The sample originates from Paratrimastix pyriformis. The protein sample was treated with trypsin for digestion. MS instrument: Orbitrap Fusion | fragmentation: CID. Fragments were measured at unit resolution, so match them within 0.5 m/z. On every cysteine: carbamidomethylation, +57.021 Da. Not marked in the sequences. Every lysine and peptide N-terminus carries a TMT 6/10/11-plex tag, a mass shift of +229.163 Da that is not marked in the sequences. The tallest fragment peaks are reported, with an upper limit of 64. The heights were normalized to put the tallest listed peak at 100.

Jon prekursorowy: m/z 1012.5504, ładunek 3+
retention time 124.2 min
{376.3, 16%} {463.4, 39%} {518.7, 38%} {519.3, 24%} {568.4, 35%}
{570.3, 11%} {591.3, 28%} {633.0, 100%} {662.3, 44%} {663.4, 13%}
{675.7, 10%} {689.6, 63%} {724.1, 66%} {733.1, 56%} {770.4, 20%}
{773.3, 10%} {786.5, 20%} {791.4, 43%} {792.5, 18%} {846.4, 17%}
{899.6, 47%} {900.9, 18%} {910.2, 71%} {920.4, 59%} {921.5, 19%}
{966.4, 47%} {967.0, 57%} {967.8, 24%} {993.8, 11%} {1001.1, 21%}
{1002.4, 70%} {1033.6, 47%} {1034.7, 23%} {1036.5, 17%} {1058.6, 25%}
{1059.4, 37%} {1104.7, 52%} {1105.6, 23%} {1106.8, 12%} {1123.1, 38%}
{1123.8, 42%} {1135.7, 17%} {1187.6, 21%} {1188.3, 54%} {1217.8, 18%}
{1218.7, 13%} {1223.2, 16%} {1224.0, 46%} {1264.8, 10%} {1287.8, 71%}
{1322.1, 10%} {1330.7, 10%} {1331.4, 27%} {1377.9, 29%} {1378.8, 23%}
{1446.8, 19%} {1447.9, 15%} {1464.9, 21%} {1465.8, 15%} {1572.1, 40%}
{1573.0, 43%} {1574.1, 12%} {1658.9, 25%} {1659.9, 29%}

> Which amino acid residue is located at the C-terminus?
K, that is, lysine.

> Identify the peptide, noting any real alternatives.
NLLAEEHVEISPEQLALEEAQSK 0.99

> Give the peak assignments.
{"y1": 376.3, "y2": 463.4, "y3": 591.3, "y4": 662.3, "y5": 791.4, "y6": 920.4, "y7": 1033.6, "y8": 1104.7, "y9": 1217.8, "y12": 1572.1, "y12^2": 786.5, "y13": 1658.9, "b3": 570.3, "b5": 770.4, "b6": 899.6, "b7": 1036.5, "b7^2": 518.7, "b8": 1135.7, "b8^2": 568.4, "b9": 1264.8, "b9^2": 633.0, "b10": 1377.9, "b10^2": 689.6, "b11": 1464.9, "b11^2": 733.1, "b13^2": 846.4, "b14^2": 910.2, "b15^2": 967.0, "b16^2": 1002.4, "b17^2": 1058.6, "b18^2": 1123.1, "b19^2": 1187.6, "b20^2": 1223.2, "b22^2": 1330.7, "b11-18": 1446.8, "b11-18^2": 724.1, "b14-18^2": 900.9, "y4 isotope": 663.4, "y5 isotope": 792.5, "y6 isotope": 921.5, "y7 isotope": 1034.7, "y8 isotope": 1105.6, "y9 isotope": 1218.7, "b10 isotope": 1378.8, "b11-18 isotope": 1447.9, "b11 isotope": 1465.8, "y12 isotope": 1573.0, "y13 isotope": 1659.9}

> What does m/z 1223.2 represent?
The peak at m/z 1223.2 belongs to b20^2, i.e. the first 20 residues (NLLAEEHVEISPEQLALEEA), charge 2+.

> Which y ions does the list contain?
y1, y2, y3, y4, y5, y6, y7, y8, y9, y12 and y13.

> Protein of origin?
Transmembrane CLPTM1 family protein (PAPYR_3652, A0ABQ8UM54), residues 188 to 210.